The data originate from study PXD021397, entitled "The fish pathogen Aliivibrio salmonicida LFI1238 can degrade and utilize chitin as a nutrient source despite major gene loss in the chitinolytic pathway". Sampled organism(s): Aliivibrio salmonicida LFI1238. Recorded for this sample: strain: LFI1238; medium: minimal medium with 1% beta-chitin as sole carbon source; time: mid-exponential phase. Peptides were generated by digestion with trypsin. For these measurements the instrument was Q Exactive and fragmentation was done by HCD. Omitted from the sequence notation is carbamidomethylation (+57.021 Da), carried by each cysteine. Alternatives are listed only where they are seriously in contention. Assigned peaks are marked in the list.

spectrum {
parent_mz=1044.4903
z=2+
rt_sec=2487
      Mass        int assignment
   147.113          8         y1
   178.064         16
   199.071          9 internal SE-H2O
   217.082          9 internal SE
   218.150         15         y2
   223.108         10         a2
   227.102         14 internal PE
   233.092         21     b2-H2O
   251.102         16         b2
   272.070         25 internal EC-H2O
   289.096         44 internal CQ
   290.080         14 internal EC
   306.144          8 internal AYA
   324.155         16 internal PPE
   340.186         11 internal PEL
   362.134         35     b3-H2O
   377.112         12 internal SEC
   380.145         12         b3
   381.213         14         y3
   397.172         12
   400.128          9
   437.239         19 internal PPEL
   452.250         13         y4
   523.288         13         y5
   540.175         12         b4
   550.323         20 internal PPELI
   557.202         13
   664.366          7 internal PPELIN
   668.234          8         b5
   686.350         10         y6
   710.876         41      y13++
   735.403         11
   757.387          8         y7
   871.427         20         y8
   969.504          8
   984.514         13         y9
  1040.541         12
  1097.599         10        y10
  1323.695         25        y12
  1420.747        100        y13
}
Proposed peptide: YSECQPPELINAYAAYAK
Estimated confidence: very high, 99%
Calculated mass: 2086.9670 Da
Precursor error: -0.5 ppm
Share of listed intensity explained: 88%
Bonds covered: 15 of 17
Source protein: Histidinol-phosphate aminotransferase (hisC, B6EJ89)
Residues: 50-67
Protein's organism: Aliivibrio salmonicida
Precursor neutral mass: 2086.966 Da
Order taken from the database: Y1-S2, P7-E8